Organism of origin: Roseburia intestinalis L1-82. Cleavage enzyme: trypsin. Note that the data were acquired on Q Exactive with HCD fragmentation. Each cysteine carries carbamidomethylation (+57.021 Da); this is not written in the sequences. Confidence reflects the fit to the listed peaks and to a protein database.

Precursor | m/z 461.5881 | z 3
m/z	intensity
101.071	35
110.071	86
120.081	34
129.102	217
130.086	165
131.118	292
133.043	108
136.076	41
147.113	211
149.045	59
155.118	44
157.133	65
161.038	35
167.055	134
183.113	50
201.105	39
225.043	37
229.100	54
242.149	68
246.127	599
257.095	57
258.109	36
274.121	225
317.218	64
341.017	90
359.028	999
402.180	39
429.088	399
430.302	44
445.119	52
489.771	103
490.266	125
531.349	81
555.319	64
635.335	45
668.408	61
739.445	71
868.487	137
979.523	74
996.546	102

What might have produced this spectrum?
1. ICIQEAHTLGIK (0.99)

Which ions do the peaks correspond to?
147.11	y(1)+
317.22	y(3)+
430.30	y(4)+
531.35	y(5)+
668.41	y(6)+
739.45	y(7)+
868.49	y(8)+
996.55	y(9)+
555.32	y(10)++
635.34	y(11)++
274.12	b(2)+
129.10	y(1)-H2O+
130.09	y(1)-NH3+
979.52	y(9)-NH3+
489.77	y(9)-H2O++
490.27	y(9)-NH3++
246.13	a(2)+
242.15	IQ internal
258.11	QE internal
402.18	CIQ internal
101.07	imm. Q
110.07	imm. H
133.04	imm. C(cam)

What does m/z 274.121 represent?
m/z 274.121 = b(2)+; the first 2 residues (IC), charge 1+.

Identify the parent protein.
Small ribosomal subunit protein uS2 (rpsB, A0AAQ2UBM2), residues 171 to 182.

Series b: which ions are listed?
b2.

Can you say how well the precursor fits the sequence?
Computed m/z 461.5869, giving +2.7 ppm error.